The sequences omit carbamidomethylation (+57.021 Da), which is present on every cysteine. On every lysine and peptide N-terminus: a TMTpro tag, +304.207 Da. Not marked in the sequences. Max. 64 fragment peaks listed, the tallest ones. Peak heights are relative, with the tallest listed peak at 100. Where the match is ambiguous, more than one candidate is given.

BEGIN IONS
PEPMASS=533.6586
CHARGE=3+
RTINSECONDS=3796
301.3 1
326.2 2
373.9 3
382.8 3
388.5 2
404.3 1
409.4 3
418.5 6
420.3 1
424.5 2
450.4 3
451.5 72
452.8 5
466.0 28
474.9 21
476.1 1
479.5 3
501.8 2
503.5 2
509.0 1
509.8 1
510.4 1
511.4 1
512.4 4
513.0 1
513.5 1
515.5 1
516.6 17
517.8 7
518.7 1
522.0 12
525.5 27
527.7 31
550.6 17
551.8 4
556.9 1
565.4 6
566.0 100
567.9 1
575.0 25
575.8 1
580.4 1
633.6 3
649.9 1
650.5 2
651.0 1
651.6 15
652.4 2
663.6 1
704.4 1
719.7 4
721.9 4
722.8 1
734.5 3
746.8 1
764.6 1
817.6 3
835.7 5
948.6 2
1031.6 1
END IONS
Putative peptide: TEAGATLTVK
Confidence in the match: firm, 99%
Calculated monoisotopic mass: 1597.9536 Da
Bond coverage: 5 of 9
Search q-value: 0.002
From protein: Myosin-2 (Myh2, G3UW82)
Location: 64-73
Neutral mass: 1597.954 Da
Peak annotations:
409.4	b6-H2O^2+
418.5	b6^2+
451.5	y1
466.0	b7-H2O^2+
474.9	b7^2+
516.6	b8-H2O^2+
525.5	b8^2+
527.7	parent-H2O^3+
550.6	y2
566.0	b9-H2O^2+
575.0	b9^2+
633.6	y3-H2O
651.6	y3
652.4	y3 isotope
734.5	b5
817.6	b6-H2O
835.7	b6

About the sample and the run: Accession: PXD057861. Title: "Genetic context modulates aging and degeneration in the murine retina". The sample material stems from Mus musculus. The sample: material: retina; mixed conditions: nine mouse strains at 4, 12 and 18 months, both sexes, plus pooled carrier channel. The digesting enzyme was trypsin. Spectra were recorded on Orbitrap Eclipse using CID fragmentation. Expect fragment mass errors of up to 0.5 m/z.